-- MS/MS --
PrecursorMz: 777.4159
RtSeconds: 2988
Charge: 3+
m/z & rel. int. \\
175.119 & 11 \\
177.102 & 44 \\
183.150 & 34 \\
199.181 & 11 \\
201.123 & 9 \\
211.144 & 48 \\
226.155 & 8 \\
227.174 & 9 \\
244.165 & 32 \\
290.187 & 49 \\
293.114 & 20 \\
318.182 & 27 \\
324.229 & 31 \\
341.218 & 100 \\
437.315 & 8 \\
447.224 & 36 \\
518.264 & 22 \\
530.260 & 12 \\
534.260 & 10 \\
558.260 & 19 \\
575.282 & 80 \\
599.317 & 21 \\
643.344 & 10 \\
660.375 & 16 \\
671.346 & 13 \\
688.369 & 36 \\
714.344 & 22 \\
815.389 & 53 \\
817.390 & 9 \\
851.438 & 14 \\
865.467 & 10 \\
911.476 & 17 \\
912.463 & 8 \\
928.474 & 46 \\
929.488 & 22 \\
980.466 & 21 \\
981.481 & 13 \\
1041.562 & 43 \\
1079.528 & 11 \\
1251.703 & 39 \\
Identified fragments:
- a1, 177.102
- int. PI-CO, 183.150
- int. II-CO, 199.181
- int. PI, 211.144
- y2-H2O, 226.155
- int. II, 227.174
- y2, 244.165
- a2, 290.187
- int. YE, 293.114
- b2, 318.182
- int. PII, 324.229
- y3, 341.218
- int. PIII, 437.315
- b3, 447.224
- b4, 518.264
- b5, 575.282
- y6, 599.317
- a6, 660.375
- b6, 688.369
- y7, 714.344
- y8, 815.389
- b7, 851.438
- y9, 928.474
- b8, 980.466
- y10, 1041.562
- b9, 1079.528
- y12, 1251.703
Peptide call: (cam)-FLEAGIYEVPIIITDSGNPPK
Chance of being right: 0.70
Could also be: other (0.30)
Neutral mass: 2329.226 Da

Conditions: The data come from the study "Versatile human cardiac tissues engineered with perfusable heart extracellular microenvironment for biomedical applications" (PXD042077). Taxon: Sus scrofa domesticus. Recorded for this sample: material: decellularized heart extracellular matrix hydrogel. The protease used was trypsin. Setup: Q Exactive HF, HCD.